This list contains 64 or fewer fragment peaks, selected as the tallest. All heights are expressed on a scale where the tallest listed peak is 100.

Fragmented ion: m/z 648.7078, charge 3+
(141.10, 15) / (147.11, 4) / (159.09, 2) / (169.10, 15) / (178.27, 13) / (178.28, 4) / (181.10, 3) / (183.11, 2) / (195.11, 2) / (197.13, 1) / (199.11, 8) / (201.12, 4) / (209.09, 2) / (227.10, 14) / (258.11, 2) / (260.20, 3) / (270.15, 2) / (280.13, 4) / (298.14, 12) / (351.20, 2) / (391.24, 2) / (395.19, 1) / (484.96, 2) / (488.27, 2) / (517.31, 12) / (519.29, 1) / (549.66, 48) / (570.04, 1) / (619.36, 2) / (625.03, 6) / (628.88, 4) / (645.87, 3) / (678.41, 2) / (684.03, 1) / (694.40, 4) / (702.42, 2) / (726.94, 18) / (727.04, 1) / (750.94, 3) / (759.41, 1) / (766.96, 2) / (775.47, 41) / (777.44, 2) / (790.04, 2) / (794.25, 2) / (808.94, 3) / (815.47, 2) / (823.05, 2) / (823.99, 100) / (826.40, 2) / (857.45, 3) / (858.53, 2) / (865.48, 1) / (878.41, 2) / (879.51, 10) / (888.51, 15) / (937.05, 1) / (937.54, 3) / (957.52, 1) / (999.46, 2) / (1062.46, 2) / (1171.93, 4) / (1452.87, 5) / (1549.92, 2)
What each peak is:
823.99	y15++
549.66	y15+++
775.47	y14++
726.94	y13++
888.51	y16++
169.10	b2
141.10	a2
227.10	internal PE
298.14	b3
879.51	y16-H2O++
199.11	internal PE-CO
625.03	y17+++
1452.87	y13
280.13	b3-H2O
147.11	y1
937.54	y17++ 13C
260.20	y2
209.09	internal PE-H2O
391.24	y3
1549.92	y14
619.36	b12-H2O++
815.47	y15-NH3++
195.11	internal PP
777.44	b15++
766.96	y14-NH3++
678.41	y12++
270.15	a3
395.19	b4
937.05	y17++
519.29	y4
Plausible peptides:
1) APEPPPALIVRNAVQMLK (confident, 99%)
Modified residues: none
Molecular formula: C88H150N24O23S
Mass error: -0.5 ppm
Intensity explained: 78%
Cleavages seen: 10 of 17
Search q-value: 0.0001
Measured neutral mass: 1943.102 Da

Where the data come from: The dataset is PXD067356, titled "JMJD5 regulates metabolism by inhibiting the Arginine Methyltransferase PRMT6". Species in the dataset: Homo sapiens and Mus musculus. Recorded for this sample: genotype: JMJD5 wild type. Protease used: trypsin. The instrument in this experiment was Orbitrap Fusion Lumos; ions were fragmented by HCD.